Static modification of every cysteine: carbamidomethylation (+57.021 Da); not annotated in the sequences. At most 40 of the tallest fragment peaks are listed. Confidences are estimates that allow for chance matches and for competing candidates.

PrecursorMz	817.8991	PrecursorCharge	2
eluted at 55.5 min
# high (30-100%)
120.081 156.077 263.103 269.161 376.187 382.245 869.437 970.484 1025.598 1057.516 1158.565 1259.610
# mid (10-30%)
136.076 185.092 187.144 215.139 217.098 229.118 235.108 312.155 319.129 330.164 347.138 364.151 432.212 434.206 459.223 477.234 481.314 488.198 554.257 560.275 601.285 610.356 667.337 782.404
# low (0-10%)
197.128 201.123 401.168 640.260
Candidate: FDLTTSTSGDEVILH
Posterior probability: 99%
Competing matches: none found
Modified residues: none
Molecular formula: C71H111N17O27
Mass error: +0.1 ppm
Share of listed intensity explained: 79%
Precursor neutral mass: 1633.784 Da
Order taken from the database: F1-D2, G9-D10
Fragment ions: 156.077 = y1; 269.161 = y2; 382.245 = y3; 481.314 = y4; 610.356 = y5; 782.404 = y7; 869.437 = y8; 970.484 = y9; 1057.516 = y10; 1158.565 = y11; 1259.610 = y12; 263.103 = b2; 376.187 = b3; 477.234 = b4; 459.223 = b4-H2O; 560.275 = b5-H2O; 235.108 = a2; 187.144 = int(LT-CO); 197.128 = int(LT-H2O); 201.123 = int(DL-CO); 215.139 = int(LT); 229.118 = int(DL); 312.155 = int(DLT-H2O); 330.164 = int(DLT); 401.168 = int(GDEV); 120.081 = F immonium

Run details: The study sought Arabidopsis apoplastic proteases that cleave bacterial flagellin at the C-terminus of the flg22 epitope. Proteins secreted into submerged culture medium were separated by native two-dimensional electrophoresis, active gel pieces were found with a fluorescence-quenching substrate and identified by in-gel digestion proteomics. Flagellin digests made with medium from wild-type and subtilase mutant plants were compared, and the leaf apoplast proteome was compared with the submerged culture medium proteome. Conditions of this sample: organism: Arabidopsis thaliana; strain: Columbia; material: leaf apoplastic fluid; genotype: wild type; extract: Lys-C/trypsin digest. Proteins were subjected to digestion with trypsin. Peptides were fragmented with HCD and the spectra were recorded on Q Exactive.